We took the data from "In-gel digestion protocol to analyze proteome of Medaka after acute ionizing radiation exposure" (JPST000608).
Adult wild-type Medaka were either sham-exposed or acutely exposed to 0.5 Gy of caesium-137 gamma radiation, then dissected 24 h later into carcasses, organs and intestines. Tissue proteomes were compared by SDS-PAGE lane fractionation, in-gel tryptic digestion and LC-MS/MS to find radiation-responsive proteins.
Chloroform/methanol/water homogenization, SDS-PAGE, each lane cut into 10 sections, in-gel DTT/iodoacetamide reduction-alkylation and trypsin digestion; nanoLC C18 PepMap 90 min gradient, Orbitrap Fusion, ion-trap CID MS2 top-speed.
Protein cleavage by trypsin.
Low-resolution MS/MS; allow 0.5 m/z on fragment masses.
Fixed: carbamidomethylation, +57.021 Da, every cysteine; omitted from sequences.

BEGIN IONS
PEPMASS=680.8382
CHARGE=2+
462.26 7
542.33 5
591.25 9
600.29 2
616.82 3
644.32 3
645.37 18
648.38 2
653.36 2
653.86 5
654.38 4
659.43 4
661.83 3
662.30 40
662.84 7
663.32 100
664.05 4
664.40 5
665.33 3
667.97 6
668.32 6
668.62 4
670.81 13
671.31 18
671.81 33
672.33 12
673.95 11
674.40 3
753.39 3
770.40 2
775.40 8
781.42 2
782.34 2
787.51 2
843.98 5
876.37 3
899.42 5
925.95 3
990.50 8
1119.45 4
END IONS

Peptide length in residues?
Residue count: 13.

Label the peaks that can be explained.
462.26 -> y4+; 591.25 -> y5+; 662.30 -> y6+; 775.40 -> y7+; 876.37 -> y8+; 990.50 -> y9+; 1119.45 -> y10+; 616.82 -> y11++; 770.40 -> b8+; 899.42 -> b9+; 644.32 -> y6-H2O+; 645.37 -> y6-NH3+; 753.39 -> b8-NH3+; 671.81 -> precursor-H2O++

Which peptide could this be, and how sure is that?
{"GALENTLAETEGR": 0.99}

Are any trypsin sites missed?
No missed sites.

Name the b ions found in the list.
b8 and b9.